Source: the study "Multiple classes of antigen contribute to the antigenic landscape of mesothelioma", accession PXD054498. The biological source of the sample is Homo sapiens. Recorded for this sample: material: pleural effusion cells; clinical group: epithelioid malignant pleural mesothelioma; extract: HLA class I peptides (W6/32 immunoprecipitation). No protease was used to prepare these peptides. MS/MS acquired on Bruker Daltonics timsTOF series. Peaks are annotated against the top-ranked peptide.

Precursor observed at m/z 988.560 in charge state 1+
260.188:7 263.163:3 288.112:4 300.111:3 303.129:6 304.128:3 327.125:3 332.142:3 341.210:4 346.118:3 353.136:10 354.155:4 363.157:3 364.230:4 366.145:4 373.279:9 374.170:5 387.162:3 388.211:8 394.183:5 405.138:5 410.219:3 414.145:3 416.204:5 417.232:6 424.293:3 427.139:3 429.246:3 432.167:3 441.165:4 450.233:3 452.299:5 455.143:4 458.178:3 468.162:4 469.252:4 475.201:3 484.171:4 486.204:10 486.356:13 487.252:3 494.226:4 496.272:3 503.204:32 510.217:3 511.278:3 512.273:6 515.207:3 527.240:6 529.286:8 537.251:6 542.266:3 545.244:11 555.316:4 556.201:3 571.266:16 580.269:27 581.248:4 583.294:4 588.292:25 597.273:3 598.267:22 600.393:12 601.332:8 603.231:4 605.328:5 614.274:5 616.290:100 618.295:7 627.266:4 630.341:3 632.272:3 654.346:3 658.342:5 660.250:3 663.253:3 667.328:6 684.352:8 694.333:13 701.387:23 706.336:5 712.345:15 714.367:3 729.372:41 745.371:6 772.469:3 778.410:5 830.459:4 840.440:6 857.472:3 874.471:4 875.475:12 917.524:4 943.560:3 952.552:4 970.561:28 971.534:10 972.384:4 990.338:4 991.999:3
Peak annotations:
mz,ion
260.188,y_2 +KL
373.279,y_3 +L
486.356,y_4 +I
875.475,y_7 +MEE
374.170,b_3 +LME
503.204,b_4 +E
616.290,b_5 +I
729.372,b_6 +L
857.472,b_7 +K
598.267,b_5-18
840.440,b_7-17
588.292,a_5
701.387,a_6
970.561,precursor-18
971.534,precursor-17
Likeliest peptide: LMEEILKL - moderate, 75% or AESTNILKL - very low, 10%